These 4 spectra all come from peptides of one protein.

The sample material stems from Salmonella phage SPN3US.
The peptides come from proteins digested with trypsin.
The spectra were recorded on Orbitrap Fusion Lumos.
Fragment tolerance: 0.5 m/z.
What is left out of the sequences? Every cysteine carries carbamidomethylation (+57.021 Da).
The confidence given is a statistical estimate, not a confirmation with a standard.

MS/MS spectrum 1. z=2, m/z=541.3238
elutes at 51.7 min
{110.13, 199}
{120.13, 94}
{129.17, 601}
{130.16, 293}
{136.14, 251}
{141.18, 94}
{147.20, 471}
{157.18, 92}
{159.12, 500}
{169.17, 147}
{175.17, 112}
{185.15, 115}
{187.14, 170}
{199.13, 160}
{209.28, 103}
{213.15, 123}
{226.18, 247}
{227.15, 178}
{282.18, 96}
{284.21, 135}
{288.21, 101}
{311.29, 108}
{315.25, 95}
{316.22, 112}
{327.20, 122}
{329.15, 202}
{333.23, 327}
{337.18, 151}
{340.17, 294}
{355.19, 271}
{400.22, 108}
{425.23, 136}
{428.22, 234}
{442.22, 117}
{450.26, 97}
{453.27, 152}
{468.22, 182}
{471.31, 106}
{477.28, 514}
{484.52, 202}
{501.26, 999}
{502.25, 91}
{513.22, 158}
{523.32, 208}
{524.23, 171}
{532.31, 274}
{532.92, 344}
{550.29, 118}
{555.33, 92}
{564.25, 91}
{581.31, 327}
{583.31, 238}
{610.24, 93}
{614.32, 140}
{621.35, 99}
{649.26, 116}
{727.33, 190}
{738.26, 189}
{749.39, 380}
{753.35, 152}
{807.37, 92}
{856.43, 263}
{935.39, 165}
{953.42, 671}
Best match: KPELIPAWK
Assignment confidence: confident
Peak labels: {"y1-H2O": 129.17, "y1": 147.20, "imm W": 159.12, "b2": 226.18, "a3": 327.20, "y2": 333.23, "b3-H2O": 337.18, "b3": 355.19, "b4-H2O": 450.26, "b4": 468.22, "y8^2": 477.28, "y4": 501.26, "y4+i": 502.25, "precursor-H2O^2": 532.31, "b5": 581.31, "y5": 614.32, "y6": 727.33, "b7": 749.39, "y7": 856.43, "y8": 953.42}

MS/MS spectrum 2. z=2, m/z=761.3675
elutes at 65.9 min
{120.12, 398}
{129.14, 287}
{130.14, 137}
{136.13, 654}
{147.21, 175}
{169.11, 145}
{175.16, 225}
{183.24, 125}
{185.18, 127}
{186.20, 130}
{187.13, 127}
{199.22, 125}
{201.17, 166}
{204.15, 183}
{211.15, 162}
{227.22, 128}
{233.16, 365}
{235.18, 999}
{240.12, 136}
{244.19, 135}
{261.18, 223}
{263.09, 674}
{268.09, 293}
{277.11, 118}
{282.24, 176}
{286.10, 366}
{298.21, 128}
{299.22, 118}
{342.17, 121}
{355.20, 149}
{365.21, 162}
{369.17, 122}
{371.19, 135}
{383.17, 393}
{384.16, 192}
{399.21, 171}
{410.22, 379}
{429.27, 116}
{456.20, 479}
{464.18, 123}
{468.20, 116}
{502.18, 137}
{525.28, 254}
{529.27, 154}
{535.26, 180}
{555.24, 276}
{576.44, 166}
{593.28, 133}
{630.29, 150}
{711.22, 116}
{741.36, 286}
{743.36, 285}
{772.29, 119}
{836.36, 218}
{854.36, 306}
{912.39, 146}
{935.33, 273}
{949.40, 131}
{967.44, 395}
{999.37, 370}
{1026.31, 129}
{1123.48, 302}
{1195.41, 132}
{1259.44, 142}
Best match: YVFLYNEEM[Oxidation]IGK
Assignment confidence: confident
Peak labels: {"imm F": 120.12, "y1-H2O": 129.14, "y1": 147.21, "y2-H2O": 186.20, "y2": 204.15, "a2": 235.18, "b2": 263.09, "b3": 410.22, "y4": 464.18, "y5": 593.28, "y10^2": 630.29, "y7": 836.36, "b7-NH3": 912.39, "y8": 999.37, "y10": 1259.44}

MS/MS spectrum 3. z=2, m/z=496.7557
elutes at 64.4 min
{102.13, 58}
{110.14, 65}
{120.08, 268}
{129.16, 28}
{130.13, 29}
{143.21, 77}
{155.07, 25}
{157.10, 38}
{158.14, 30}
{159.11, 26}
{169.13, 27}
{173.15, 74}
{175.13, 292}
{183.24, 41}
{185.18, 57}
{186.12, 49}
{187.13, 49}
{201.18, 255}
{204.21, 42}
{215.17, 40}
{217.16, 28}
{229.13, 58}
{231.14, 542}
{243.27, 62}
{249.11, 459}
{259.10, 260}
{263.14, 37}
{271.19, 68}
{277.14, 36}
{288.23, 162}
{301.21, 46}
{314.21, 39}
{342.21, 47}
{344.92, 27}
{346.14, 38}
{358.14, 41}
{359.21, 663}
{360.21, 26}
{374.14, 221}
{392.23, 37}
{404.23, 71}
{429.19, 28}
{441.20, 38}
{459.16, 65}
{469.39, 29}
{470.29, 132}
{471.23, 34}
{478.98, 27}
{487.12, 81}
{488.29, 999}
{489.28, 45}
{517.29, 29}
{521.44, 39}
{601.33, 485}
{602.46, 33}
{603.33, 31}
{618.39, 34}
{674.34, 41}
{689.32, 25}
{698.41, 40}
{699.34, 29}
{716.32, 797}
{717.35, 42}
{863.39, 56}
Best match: EFDLEALR
Assignment confidence: confident
Peak labels: {"imm F": 120.08, "y1-H2O": 157.10, "y1": 175.13, "a2": 249.11, "b2-H2O": 259.10, "y2-NH3": 271.19, "b2": 277.14, "y2": 288.23, "y3-NH3": 342.21, "y3": 359.21, "y3+i": 360.21, "b3-H2O": 374.14, "b3": 392.23, "y4-H2O": 470.29, "b4-H2O": 487.12, "y4": 488.29, "y4+i": 489.28, "y5": 601.33, "y5+i": 602.46, "y6-H2O": 698.41, "y6": 716.32, "y6+i": 717.35, "y7": 863.39}

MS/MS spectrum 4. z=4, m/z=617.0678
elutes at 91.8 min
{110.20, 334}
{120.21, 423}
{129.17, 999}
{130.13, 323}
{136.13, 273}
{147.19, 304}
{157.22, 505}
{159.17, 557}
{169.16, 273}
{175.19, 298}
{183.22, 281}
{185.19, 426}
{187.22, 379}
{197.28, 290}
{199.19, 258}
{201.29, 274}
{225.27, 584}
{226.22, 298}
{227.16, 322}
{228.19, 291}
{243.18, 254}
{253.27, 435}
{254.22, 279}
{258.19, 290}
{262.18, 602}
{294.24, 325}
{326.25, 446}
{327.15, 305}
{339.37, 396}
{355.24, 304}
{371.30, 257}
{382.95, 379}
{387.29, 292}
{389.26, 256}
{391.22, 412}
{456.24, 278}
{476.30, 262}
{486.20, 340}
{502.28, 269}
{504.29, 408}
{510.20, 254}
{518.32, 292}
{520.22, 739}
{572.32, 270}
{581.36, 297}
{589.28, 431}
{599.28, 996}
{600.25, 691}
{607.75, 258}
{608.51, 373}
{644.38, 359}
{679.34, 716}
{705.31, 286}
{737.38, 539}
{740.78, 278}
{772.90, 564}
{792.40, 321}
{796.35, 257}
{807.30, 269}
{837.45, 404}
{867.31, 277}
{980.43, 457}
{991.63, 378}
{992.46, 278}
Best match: SPGIKPVIEAWIEHTWTPEM[Oxidation]K
Assignment confidence: confident
Peak labels: {"imm H": 110.20, "y1-H2O": 129.17, "y1": 147.19, "a2": 157.22, "imm W": 159.17, "b2": 185.19, "y2": 294.24, "b4": 355.24, "y4-H2O": 502.28, "y4": 520.22, "y10^2": 644.38, "b7": 679.34, "y11^2": 737.38, "y12^2": 772.90, "b8": 792.40, "y6": 807.30, "y13^2": 837.45}

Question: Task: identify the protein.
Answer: Uncharacterized protein (SPN3US_0099, G5DEJ2).

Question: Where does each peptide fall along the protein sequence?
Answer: YVFLYNEEMIGK (22-33), KPELIPAWK (93-101), EFDLEALR (102-109), SPGIKPVIEAWIEHTWTPEMK (226-246).

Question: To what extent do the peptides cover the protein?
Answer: Coverage = 50/252 residues = 20%.